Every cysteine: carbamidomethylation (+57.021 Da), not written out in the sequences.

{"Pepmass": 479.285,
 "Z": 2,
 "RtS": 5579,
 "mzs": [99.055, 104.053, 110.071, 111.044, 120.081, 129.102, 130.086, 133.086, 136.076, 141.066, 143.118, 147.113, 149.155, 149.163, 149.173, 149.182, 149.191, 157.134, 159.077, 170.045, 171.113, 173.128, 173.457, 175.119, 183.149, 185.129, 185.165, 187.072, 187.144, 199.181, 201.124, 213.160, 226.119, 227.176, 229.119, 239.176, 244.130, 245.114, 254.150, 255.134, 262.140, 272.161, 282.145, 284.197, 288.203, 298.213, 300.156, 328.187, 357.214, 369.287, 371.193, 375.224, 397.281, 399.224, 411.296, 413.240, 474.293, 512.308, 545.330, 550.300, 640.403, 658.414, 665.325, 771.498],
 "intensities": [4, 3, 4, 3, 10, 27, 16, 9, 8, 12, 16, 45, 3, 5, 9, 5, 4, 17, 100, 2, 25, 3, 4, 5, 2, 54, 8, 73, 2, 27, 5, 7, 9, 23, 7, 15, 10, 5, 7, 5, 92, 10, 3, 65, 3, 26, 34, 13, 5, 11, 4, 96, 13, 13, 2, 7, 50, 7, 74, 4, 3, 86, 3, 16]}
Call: DAILAVLDK (very strong, 99%)
Modifications: none
Formula: C43H76N10O14
Bond coverage: 7 of 8
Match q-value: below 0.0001
Protein: Glycine--tRNA ligase beta subunit (glyS, D5RE08)
Residues: 544-552
Protein's organism: Fusobacterium nucleatum
Observed mass: 956.555 Da
Fragment ions: 129.102 = y1-H2O; 130.086 = y1-NH3; 143.118 = internal-AV-CO; 147.113 = y1; 157.134 = internal-AI-CO; 159.077 = a2; 171.113 = internal-AV; 185.129 = internal-AI; 185.165 = internal-VL-CO; 187.072 = b2; 199.181 = internal-IL-CO; 201.124 = internal-LD-CO; 213.160 = internal-VL; 227.176 = internal-IL; 229.119 = internal-LD; 244.130 = y2-H2O; 245.114 = y2-NH3; 262.140 = y2; 272.161 = a3; 282.145 = b3-H2O; 284.197 = internal-LAV; 298.213 = internal-AIL; 300.156 = b3; 328.187 = internal-VLD; 357.214 = y3-H2O; 375.224 = y3; 397.281 = internal-ILAV; 399.224 = internal-AVLD; 413.240 = b4; 474.293 = y4; 545.330 = y5; 640.403 = y6-H2O; 658.414 = y6; 771.498 = y7

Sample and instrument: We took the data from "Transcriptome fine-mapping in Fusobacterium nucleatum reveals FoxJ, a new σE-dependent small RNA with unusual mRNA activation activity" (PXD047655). Taxonomy: Fusobacterium nucleatum subsp. nucleatum ATCC 23726. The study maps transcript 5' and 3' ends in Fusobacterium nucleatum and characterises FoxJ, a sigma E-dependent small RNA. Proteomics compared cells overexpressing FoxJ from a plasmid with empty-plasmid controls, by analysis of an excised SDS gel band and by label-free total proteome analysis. The sample: strain: ATCC 23726; material: cells; genome: NZ_CP028109.1. Proteolysis: trypsin. Spectra from Orbitrap Fusion, fragmentation method HCD.